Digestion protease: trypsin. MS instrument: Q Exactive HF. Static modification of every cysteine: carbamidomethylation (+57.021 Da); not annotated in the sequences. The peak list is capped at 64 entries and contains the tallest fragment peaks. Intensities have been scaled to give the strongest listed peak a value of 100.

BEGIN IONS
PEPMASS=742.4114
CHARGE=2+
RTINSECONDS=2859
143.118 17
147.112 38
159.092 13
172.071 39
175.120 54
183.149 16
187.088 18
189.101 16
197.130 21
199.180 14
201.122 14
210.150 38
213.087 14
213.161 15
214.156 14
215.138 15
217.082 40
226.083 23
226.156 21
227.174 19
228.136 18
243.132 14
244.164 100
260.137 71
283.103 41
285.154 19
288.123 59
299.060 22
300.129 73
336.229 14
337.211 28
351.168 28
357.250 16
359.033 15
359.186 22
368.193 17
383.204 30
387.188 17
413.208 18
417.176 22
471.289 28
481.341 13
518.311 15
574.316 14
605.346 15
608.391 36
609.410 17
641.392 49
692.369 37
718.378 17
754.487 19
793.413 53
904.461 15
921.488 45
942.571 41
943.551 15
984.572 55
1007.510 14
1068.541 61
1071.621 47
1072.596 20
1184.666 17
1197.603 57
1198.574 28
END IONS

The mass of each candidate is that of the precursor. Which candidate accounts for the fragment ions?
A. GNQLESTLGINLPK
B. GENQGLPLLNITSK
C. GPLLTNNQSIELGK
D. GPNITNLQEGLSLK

Candidate A. How many b and y ions match? 12 for A, 1 for B, 1 for C and 1 for D.

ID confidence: almost certain
Annotated peaks: 147.112 y_1, 172.071 b_2, 226.156 y_2-H2O, 244.164 y_2, 283.103 b_3-NH3, 285.154 int(GIN), 300.129 b_3, 357.250 y_3, 413.208 b_4, 471.289 y_4, 641.392 y_6, 754.487 y_7, 942.571 y_9, 1071.621 y_10, 1184.666 y_11